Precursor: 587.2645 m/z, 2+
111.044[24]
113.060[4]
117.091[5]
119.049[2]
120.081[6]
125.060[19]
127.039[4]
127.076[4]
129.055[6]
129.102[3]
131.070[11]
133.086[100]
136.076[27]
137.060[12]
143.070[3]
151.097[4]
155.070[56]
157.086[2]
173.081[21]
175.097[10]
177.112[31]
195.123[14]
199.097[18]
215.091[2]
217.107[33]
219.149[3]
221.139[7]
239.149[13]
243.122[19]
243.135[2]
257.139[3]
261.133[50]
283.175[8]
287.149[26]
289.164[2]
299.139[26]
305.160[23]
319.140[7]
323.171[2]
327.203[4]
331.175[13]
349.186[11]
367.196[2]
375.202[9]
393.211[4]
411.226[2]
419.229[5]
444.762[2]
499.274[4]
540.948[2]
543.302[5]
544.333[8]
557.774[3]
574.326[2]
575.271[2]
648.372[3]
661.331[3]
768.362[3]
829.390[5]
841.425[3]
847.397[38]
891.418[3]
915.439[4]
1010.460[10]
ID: YYGEQTLHY
How sure: secure
Modifications: none
Formula: C55H72N12O17
Matched intensity: 15%
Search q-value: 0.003
Protein match: Eukaryotic translation initiation factor 2A (EIF2A, Q9BY44)
Position in protein: 250-258
Observed mass: 1172.514 Da
Residues whose order the peaks leave open: G3-E4, Q5-L7, H8-Y9
Fragment annotation:
* 319.140 = y(2)
* 661.331 = y(5)
* 847.397 = y(7)
* 1010.460 = y(8)
* 829.390 = y(7)-18
* 299.139 = a(2)
* 136.076 = imm Y

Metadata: Taxon: Homo sapiens. Recorded for this sample: material: primary tumor tissue (colon); clinical group: gastrointestinal stromal tumor; extract: HLA class I peptides (W6/32 immunoprecipitation). Proteolytic digestion was not part of the sample preparation. Note that the instrument was Orbitrap Ascend.